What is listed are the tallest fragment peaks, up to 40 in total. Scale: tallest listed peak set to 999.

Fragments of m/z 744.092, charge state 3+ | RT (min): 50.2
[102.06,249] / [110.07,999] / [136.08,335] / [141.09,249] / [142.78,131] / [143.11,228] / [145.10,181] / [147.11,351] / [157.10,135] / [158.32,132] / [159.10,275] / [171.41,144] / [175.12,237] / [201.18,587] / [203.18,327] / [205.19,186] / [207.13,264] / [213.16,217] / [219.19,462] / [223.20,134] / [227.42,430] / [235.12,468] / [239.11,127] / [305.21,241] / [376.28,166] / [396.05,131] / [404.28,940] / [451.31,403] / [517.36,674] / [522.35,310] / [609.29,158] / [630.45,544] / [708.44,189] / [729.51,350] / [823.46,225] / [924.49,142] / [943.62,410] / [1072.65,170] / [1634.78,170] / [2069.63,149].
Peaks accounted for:
110.07: immonium H
404.28: b_1
517.36: b_2
630.45: b_3
235.12: internal-PH
943.62: b_6
451.31: y_1
729.51: b_4
522.35: y_2
207.13: internal-PH-CO
102.06: immonium E
823.46: y_4
213.16: internal-LV
708.44: y_3
1072.65: b_7
376.28: a_1
924.49: y_5
239.11: internal-HT
Rank 1: (itraq8)-VLLVVDEPHTDWAK(itraq8) (prob. 99%)
Mods: an iTRAQ 8-plex tag on the N-terminus and an iTRAQ 8-plex tag on K14
Elemental formula: C89[13C]14H164N24[15N]2O28
Explained intensity: 56%
Neutral mass: 2229.254 Da

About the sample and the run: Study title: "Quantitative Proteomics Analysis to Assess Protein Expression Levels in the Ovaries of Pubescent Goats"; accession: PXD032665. Origin (species): Capra hircus. Recorded for this sample: strain: Anhui white goat; material: ovary; itraq mix: prepubertal and pubertal ovaries. Digestion of the proteins employed trypsin. Source instrument: Q Exactive HF.